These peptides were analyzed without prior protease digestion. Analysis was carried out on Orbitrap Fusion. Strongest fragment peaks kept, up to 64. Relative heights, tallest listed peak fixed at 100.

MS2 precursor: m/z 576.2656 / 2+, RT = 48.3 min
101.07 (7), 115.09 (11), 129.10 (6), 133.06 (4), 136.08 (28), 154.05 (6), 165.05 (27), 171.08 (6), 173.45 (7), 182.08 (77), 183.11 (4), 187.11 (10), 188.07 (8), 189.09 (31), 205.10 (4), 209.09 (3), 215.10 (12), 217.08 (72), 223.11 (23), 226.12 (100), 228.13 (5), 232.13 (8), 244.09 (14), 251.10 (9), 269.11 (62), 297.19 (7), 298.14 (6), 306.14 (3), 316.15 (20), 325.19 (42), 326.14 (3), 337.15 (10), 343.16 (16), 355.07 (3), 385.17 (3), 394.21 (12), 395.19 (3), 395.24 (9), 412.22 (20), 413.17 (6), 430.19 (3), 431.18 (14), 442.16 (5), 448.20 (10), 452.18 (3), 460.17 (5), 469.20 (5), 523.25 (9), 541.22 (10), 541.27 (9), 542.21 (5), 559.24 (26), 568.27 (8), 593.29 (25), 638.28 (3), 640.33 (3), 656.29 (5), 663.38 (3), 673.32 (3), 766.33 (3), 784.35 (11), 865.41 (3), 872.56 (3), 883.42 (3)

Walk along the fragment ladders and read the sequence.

Given a precursor m/z of 576.2656 and a charge of 2+, the neutral mass equals 1150.517 Da.

y ladder from the C-terminus, baseline water + proton = 19.018:
y1 182.08: +163.06 = Y
y2 269.11: +87.03 = S
y ion 593.29: +324.18 = a stretch of undetermined residues
The last y ion falls 558.23 short of MH+, which corresponds to a stretch of undetermined residues

b series, N-terminal end first, starting from the mass of a proton (1.007):
b2 217.08: +216.07 = possibly D + T, or E + S (order not shown)
b3 316.15: +99.07 = V
b4 431.18: +115.03 = D
b5 559.24: +128.06 = Q
b6 656.29: +97.05 = P
b7 784.35: +128.06 = Q
b8 883.42: +99.07 = V
From the end of the b ladder to the whole peptide (MH+, less water): 250.09 = possibly C + F, or S + Y (order not shown)

These singly charged ions give only part of the sequence: <216.07>VDQPQVSY.

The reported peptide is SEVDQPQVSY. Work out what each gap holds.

216.07 Da is SE, whose residues add up to 216.075.
Total: 1150.514 Da calculated, 1150.517 Da from the precursor.

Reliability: confident, 99%
Peak assignments:
| m/z | ion |
|---|---|
| 182.08 | y(1) |
| 269.11 | y(2) |
| 593.29 | y(5) |
| 217.08 | b(2) |
| 316.15 | b(3) |
| 431.18 | b(4) |
| 559.24 | b(5) |
| 656.29 | b(6) |
| 784.35 | b(7) |
| 883.42 | b(8) |
| 251.10 | y(2)-H2O |
| 298.14 | b(3)-H2O |
| 413.17 | b(4)-H2O |
| 541.22 | b(5)-H2O |
| 542.21 | b(5)-NH3 |
| 638.28 | b(6)-H2O |
| 766.33 | b(7)-H2O |
| 865.41 | b(8)-H2O |
| 189.09 | a(2) |
| 187.11 | internal VS |
| 215.10 | internal VD |
| 226.12 | internal QP |
| 228.13 | internal QV |
| 244.09 | internal DQ |
| 325.19 | internal PQV |
| 343.16 | internal VDQ |
| 412.22 | internal PQVS |
| 469.20 | internal DQPQ |
| 136.08 | Y immonium |